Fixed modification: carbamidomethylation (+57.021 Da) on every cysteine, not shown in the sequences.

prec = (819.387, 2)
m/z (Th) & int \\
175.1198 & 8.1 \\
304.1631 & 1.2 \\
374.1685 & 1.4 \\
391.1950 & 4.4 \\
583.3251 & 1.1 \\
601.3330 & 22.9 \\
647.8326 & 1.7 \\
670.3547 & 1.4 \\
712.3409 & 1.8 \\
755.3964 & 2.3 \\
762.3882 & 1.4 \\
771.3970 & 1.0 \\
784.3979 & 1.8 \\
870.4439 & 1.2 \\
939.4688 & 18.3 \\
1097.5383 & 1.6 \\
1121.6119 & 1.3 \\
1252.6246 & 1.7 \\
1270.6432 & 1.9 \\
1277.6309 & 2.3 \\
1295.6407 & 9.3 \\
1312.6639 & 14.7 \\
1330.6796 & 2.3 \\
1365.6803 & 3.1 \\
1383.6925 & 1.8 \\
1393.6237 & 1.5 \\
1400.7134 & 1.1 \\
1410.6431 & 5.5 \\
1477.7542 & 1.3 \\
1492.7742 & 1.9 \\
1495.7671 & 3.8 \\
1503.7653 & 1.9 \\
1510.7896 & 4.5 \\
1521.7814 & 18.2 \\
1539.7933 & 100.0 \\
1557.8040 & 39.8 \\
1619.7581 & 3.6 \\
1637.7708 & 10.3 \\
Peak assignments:
175.1198 → y_1 +R
304.1631 → y_2 +E
391.1950 → y_3 +S
601.3330 → y_5 +PI
1410.6431 → y_12
870.4439 → b_9
374.1685 → y_3-NH3
583.3251 → y_5-H2O
670.3547 → y_6-H3PO4
784.3979 → y_7-H3PO4
1312.6639 → y_12-H3PO4
1393.6237 → y_12-NH3
939.4688 → b_10-H3PO4
1365.6803 → b_14-H3PO4
1637.7708 → p
Peptide: GGIPTSSRNS[Phospho]PISER
Confidence in the match: confident, 99%
Chemical formula: C63H109N22O27P | Theoretical neutral mass: 1636.7570 Da | Explained intensity: 32% | Backbone bonds with an ion: 6 of 14 | Organism: Exaiptasia diaphana | Precursor neutral mass: 1636.759 Da

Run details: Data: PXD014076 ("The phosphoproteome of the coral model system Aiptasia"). The analysed material came from Exaiptasia diaphana. Proteins were subjected to digestion with trypsin. Charge deconvolution was applied to those fragments whose charge was readable.